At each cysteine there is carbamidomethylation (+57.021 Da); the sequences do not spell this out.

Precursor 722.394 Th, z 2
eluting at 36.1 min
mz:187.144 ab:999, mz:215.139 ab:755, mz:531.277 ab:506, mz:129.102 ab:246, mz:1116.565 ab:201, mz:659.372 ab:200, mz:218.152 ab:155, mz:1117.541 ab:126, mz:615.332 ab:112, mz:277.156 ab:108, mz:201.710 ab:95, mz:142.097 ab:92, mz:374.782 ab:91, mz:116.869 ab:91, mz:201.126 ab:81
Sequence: TLLSANGQKPSEAK [0.90]
Calculated monoisotopic mass: 1442.7729 Da | Explained intensity: 84% | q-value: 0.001 | Protein: UPF0154 protein SP_1882 (SP_1882, P67293) | Residues: 46-59 | Neutral mass: 1442.773 Da | Residues the ladder does not order: T1-L2, S4-Q8, P10-E12, A13-K14
Ions assigned: 129.102: y(1)-H2O | 187.144: a(2) | 201.126: y(2)-NH3 | 215.139: b(2) | 218.152: y(2) | 531.277: y(5) | 615.332: y(12)++ | 659.372: y(6) | 1116.565: y(11)

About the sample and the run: In terms of species, the sample is from Streptococcus pneumoniae TIGR4. Sample conditions: strain: TIGR4; material: purified 70S ribosome; genotype: wild type; extract: in-gel trypsin digest, three gel slices. Protein cleavage by trypsin. Acquisition instrument: Q Exactive HF.